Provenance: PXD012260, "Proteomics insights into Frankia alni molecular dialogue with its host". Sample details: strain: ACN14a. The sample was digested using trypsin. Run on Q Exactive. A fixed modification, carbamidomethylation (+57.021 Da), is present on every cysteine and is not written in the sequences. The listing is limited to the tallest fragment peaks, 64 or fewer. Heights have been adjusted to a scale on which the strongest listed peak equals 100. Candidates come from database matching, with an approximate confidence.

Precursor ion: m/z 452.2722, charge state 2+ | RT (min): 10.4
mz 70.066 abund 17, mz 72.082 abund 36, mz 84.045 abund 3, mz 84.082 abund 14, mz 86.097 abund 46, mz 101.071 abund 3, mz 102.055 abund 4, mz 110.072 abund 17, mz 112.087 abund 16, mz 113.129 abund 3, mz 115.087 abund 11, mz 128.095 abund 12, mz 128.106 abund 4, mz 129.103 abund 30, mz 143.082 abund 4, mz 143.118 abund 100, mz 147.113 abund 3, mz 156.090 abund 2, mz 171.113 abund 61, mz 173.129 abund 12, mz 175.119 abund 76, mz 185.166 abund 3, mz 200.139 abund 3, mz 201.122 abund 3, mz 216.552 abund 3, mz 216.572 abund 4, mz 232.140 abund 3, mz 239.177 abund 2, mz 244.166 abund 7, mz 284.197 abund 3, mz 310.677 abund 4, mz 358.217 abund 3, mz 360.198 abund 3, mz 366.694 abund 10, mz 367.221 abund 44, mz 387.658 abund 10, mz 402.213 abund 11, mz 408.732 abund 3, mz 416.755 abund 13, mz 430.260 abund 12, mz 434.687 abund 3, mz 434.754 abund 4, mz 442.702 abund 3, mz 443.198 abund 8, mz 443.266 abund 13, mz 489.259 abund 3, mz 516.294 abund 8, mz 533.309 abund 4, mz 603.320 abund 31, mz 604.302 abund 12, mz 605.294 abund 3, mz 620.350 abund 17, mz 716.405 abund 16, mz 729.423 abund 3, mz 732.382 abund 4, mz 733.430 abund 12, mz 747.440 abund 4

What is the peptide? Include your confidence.
AVLSTTRR [confident, 99%]

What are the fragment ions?
175.119 y1; 533.309 y4; 620.350 y5; 310.677 y5(2+); 733.430 y6; 367.221 y6(2+); 416.755 y7(2+); 171.113 b2; 284.197 b3; 729.423 b7; 516.294 y4-NH3; 603.320 y5-NH3; 716.405 y6-NH3; 358.217 y6-H2O(2+); 143.118 a2; 443.266 precursor-H2O(2+); 173.129 internal LS-CO; 201.122 internal LS; 72.082 immonium V; 86.097 immonium L/I; 112.087 immonium R-NH3

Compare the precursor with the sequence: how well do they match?
Using the theoretical m/z of 452.2722, one obtains an error of +0.1 ppm.

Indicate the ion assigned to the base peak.
mz=143.118; ion=a2; description=the first 2 residues (AV), charge 1+, minus CO